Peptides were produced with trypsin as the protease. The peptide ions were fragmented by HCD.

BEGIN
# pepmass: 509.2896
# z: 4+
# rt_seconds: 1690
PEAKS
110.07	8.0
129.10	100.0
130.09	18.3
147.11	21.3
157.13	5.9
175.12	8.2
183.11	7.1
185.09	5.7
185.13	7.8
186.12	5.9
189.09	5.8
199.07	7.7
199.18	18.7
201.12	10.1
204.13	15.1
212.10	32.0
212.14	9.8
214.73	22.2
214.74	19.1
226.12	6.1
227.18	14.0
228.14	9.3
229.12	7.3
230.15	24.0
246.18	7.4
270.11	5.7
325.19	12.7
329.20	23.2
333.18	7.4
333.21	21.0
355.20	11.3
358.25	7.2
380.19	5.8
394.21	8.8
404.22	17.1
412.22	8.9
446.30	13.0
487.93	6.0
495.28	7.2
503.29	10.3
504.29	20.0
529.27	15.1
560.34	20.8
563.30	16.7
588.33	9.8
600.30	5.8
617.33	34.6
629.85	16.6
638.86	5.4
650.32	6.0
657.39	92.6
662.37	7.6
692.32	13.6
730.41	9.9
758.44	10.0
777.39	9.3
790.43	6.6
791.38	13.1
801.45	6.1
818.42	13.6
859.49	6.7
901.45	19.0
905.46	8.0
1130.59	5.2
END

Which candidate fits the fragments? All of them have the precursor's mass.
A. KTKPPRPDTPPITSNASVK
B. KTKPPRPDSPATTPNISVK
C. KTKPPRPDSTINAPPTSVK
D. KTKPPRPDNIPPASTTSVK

B = KTKPPRPDSPATTPNISVK.

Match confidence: confident
Fragment annotation: 129.10 y1-H2O, 130.09 y1-NH3, 147.11 y1, 212.14 b2-H2O, 230.15 b2, 246.18 y2, 325.19 PNI internal, 329.20 y6²⁺, 333.21 y3, 358.25 b3, 412.22 PNIS internal, 446.30 y4, 495.28 b9-H2O²⁺, 504.29 b9²⁺, 560.34 y5, 588.33 b11²⁺, 629.85 b12-H2O²⁺, 638.86 b12²⁺, 650.32 PPRPDS internal, 657.39 y6, 758.44 y7, 790.43 y15²⁺, 859.49 y8